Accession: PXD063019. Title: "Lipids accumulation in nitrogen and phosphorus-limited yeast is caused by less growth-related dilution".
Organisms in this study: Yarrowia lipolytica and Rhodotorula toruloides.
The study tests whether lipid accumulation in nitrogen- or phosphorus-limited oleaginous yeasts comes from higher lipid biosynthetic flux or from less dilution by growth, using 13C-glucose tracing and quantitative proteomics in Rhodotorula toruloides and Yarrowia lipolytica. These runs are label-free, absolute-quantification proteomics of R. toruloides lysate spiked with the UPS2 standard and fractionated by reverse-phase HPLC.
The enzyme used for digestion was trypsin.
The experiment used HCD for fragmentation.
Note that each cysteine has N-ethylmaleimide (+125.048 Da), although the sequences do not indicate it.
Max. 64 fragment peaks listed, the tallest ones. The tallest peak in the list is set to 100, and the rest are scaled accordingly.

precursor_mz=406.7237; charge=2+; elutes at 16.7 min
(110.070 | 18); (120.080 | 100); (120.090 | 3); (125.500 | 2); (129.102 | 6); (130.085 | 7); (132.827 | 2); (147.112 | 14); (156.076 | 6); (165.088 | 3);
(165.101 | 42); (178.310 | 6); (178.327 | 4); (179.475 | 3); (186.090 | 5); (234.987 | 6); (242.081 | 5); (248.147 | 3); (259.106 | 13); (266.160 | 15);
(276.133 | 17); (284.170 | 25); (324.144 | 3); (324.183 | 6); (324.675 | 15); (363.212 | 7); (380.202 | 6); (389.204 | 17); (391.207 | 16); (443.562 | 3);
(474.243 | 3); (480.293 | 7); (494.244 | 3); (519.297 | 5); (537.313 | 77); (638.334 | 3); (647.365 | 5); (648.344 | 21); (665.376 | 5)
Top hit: FQGPVHK
Certainty: confident
Not ruled out: none in contention
Precursor mass error: -1.5 ppm
Share of listed intensity explained: 70%
Backbone bonds with an ion: 5 of 6
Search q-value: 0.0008
From protein: Proteophosphoglycan ppg4 (FGENESH: predicted gene_6.49, A0A0K3CJA1)
Species: Rhodotorula toruloides
Fragment assignments: 110.07 is imm(H) | 120.08 is imm(F) | 129.10 is y1-H2O | 130.09 is y1-NH3 | 147.11 is y1 | 259.11 is b2-NH3 | 266.16 is y2-H2O | 276.13 is b2 | 284.17 is y2 | 324.68 is y6-NH3^2 | 391.21 is int GPVH | 480.29 is y4 | 537.31 is y5 | 648.34 is y6-NH3 | 665.38 is y6